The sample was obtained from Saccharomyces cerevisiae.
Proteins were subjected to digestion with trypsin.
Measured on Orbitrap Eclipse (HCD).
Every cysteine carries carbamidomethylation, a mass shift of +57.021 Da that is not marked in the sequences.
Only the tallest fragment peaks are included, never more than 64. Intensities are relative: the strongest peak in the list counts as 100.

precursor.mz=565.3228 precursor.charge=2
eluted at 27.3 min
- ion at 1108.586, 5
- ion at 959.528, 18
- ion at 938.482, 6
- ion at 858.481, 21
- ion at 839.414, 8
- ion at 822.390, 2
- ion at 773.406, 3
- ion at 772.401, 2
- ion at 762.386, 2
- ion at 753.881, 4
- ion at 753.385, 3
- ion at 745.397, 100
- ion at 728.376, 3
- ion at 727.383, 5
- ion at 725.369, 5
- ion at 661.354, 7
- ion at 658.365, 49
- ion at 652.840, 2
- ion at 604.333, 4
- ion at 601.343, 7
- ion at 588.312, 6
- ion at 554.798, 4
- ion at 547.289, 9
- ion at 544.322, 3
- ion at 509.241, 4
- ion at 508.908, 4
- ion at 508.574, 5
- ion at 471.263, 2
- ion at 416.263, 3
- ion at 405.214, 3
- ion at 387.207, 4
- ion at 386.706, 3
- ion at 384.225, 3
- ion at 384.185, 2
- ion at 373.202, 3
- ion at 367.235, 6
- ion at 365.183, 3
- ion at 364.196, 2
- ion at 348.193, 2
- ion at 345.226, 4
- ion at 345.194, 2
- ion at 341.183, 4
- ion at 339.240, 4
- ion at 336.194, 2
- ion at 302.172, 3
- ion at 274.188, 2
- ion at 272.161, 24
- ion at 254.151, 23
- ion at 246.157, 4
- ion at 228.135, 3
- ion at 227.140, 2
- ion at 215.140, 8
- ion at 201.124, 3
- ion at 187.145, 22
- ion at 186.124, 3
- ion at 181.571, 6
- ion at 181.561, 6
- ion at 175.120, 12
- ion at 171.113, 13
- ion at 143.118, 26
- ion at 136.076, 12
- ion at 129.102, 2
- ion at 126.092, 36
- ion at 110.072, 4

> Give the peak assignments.
126.092 (immonium K(ac)-17), 143.118 (a2), 171.113 (b2), 175.120 (y1), 187.145 (int. IT-28), 201.124 (int. LS), 215.140 (int. IT), 246.157 (y2), 254.151 (b3-18), 272.161 (b3), 302.172 (int. TLS), 364.196 (y7-18^2), 367.235 (b4-18), 373.202 (y7^2), 416.263 (y3), 471.263 (y9-18^2), 544.322 (y4), 601.343 (y5), 658.365 (y6), 727.383 (y7-18), 728.376 (y7-17), 745.397 (y7), 858.481 (y8), 959.528 (y9)

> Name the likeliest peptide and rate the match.
GITLSGGQK[+42.0106]AR (99%)